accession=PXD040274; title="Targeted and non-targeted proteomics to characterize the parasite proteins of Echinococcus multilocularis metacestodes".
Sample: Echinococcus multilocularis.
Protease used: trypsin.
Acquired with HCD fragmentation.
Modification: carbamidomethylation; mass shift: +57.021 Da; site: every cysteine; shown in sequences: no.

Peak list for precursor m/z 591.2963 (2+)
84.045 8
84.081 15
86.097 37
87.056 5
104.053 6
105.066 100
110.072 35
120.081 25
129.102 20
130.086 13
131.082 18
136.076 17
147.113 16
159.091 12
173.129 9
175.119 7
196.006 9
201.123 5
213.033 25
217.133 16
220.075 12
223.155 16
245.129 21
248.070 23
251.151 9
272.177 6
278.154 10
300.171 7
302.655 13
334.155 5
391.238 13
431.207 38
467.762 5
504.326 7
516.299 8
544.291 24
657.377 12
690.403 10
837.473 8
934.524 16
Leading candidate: SCPFWILMK
Probability: 0.99
PTMs: only the fixed ones; Molecular formula: C56H84N12O12S2; Calculated mass: 1180.5773 Da; Precursor error: +0.6 ppm; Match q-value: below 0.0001; Protein: RhoGAP domain containing protein (A0A068Y5H5); Protein's organism: Echinococcus multilocularis; Order taken from the database: S1-C2
Annotation: y1+ 147.113, y2+ 278.154, y3+ 391.238, y4+ 504.326, y5+ 690.403, y6+ 837.473, y7+ 934.524, y7++ 467.762, b2+ 248.070, y1-H2O+ 129.102, y1-NH3+ 130.086, a2+ 220.075, internal PFW 431.207, internal PFWI 544.291, internal PFWIL 657.377, immonium K-NH3 84.081, immonium L/I 86.097, immonium M 104.053, immonium F 120.081, immonium W 159.091